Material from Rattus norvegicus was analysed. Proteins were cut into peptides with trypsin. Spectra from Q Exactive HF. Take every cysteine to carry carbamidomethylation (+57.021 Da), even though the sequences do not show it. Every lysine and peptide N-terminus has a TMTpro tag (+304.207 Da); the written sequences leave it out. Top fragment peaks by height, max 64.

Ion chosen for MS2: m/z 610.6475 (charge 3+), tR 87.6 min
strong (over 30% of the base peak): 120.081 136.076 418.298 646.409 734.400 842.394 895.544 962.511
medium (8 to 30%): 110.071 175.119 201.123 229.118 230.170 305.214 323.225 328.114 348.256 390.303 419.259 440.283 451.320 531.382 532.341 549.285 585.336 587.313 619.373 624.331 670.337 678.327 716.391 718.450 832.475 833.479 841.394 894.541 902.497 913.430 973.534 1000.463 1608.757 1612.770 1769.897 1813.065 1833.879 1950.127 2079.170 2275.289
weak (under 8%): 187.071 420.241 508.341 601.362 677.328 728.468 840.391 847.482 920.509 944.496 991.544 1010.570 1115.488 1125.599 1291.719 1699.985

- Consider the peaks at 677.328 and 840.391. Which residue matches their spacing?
  With a residue mass of 163.063, tyrosine (Y) matches the gap of 163.063.

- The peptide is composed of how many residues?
  Number of residues: 13.

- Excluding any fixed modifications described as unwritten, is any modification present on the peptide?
  The answer is no.

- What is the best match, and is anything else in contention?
  LLDADSAYEELMR
Reliability: 0.99

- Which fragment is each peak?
  646.409 [b3], 418.298 [b1], 136.076 [Imm-Y], 531.382 [b2], 175.119 [y1], 305.214 [cleaved tag], 390.303 [a1], 832.475 [b5], 677.328 [y5], 840.391 [y6]

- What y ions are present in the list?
  y1, y5 and y6.

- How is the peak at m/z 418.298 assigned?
  mz=418.298; ion=b1; description=the first residue (L), charge 1+

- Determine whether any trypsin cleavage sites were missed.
  Zero missed sites.

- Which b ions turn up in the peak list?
  b1, b2, b3 and b5.